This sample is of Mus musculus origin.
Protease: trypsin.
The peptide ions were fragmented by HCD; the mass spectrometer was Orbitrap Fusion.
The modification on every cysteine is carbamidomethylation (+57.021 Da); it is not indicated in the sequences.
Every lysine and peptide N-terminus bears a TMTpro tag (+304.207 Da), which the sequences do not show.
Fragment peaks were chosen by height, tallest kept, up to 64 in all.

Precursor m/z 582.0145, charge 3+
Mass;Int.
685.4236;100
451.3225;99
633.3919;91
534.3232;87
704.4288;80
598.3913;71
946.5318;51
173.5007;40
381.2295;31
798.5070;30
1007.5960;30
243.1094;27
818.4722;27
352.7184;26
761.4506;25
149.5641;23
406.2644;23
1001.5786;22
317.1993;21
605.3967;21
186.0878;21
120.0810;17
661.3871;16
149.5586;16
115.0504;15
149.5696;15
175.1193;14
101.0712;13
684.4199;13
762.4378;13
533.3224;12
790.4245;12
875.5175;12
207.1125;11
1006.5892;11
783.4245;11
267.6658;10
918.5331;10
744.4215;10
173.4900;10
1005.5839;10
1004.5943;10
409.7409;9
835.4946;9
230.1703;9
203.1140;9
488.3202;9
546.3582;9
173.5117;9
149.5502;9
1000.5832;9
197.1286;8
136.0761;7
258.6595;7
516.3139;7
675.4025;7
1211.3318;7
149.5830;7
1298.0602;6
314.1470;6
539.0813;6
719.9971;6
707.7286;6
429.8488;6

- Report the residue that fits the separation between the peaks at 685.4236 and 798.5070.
  The residue matching the gap of 113.0834 is leucine or isoleucine (L/I), residue mass 113.0841.

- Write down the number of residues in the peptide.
  The peptide has 11 residues.

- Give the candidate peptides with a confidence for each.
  {"TQVAGGQLSFK": "99%"}

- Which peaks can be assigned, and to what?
  y1 451.32
y2 598.39
y3 685.42
y4 798.51
b1 406.26
b2 534.32
b3 633.39
b4 704.43
b5 761.45
b6 818.47
b7 946.53
b2-H2O 516.31
b5-NH3 744.42
a3 605.40
a7 918.53
int. GG 115.05
int. GQ 186.09
int. GGQ 243.11
int. AGGQ 314.15
imm(Q) 101.07
imm(F) 120.08

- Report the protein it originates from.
  Ran GTPase-activating protein 1 (Rangap1, P46061), residues 16 to 26.